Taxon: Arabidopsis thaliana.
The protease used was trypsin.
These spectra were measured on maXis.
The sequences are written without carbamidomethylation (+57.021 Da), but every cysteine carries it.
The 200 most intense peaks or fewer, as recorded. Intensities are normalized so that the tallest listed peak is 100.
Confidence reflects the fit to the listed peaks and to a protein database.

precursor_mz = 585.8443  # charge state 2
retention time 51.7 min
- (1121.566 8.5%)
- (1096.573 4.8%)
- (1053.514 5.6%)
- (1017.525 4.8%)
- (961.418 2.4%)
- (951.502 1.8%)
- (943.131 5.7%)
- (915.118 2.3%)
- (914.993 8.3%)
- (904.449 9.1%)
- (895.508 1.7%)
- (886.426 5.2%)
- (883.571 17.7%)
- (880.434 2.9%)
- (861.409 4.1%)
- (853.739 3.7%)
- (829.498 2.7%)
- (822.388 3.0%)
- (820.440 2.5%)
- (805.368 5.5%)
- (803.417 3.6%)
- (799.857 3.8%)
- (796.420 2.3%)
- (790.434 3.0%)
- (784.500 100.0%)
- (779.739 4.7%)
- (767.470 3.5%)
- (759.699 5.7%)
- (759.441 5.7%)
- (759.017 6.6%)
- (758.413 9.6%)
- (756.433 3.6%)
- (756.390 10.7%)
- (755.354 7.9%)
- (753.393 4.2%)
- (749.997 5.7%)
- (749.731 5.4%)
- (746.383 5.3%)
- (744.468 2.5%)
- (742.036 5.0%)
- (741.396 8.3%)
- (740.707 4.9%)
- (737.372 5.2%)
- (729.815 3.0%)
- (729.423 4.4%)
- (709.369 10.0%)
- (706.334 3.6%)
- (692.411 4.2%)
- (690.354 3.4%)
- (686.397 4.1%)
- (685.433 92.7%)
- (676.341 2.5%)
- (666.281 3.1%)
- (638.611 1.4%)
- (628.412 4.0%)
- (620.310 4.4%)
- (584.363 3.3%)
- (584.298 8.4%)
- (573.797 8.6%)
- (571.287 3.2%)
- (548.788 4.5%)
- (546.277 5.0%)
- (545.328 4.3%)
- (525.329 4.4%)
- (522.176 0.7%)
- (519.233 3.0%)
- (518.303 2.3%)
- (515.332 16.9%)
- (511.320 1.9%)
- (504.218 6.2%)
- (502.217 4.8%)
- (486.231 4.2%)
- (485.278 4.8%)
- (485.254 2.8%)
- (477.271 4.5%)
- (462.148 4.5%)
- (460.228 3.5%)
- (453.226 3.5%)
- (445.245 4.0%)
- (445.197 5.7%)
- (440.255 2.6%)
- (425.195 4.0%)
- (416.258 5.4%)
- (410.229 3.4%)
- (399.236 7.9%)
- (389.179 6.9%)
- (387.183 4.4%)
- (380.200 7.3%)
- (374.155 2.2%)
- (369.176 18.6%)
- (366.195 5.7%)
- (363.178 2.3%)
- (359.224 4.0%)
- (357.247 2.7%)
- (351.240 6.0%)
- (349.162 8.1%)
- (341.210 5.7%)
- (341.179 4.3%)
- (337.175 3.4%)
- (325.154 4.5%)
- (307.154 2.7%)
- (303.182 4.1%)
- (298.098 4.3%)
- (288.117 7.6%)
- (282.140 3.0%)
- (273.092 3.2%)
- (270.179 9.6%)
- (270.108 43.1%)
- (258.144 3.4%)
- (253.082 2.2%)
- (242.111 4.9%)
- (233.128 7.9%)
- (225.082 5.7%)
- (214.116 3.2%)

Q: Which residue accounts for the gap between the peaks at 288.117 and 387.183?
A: The residue mass of valine (V) is 99.068, which matches the gap of 99.066.

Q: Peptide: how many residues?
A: Number of residues: 11.

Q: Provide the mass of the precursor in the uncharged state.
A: Neutral mass: 1169.674 Da; formula: (m/z − 1.00728) × 2.

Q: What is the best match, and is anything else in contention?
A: {"DATVVGLVLQR": "very high, 99%"}

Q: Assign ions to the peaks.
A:
303.182  y2
416.258  y3
515.332  y4
628.412  y5
685.433  y6
784.500  y7
883.571  y8
288.117  b3
387.183  b4
399.236  y3-NH3
767.470  y7-NH3
270.108  b3-H2O
369.176  b4-H2O
270.179  int VGL